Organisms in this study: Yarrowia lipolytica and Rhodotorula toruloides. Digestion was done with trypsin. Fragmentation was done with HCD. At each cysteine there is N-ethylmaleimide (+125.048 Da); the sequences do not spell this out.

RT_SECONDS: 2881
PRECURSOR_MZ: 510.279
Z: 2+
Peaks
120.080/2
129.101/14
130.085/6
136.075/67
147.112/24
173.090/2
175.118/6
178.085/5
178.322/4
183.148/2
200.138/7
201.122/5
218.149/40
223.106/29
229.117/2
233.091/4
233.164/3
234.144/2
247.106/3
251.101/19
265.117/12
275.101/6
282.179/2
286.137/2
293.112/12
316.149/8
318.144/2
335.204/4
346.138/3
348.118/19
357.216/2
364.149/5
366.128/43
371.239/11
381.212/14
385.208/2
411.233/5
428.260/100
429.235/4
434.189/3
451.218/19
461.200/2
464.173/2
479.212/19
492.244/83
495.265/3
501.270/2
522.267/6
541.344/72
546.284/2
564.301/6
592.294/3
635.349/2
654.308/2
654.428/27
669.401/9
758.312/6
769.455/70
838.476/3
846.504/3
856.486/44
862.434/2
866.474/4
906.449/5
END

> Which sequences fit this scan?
{"YSDLIGPVR": "near certain, 99%"}

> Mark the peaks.
imm Y 136.075, y1 175.118, DL-CO internal 201.122, a2 223.106, DL internal 229.117, b2-H2O 233.091, b2 251.101, SDL internal 316.149, b3-H2O 348.118, b3 366.128, y3 371.239, y4-NH3 411.233, y4 428.260, SDLI internal 429.235, a4 451.218, b4-H2O 461.200, b4 479.212, precursor-H2O++ 501.270, y5 541.344, a5 564.301, b5 592.294, y6 654.428, y7 769.455, y8-H2O 838.476, y8 856.486

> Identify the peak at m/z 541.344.
m/z 541.344 is assigned as y5, that is, the last 5 residues (IGPVR), charge 1+.

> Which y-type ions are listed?
y1, y3, y4, y5, y6, y7 and y8.

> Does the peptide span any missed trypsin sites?
None present.

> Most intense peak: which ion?
The ion observed at m/z 428.260 is y4. It represents the last 4 residues (GPVR), charge 1+.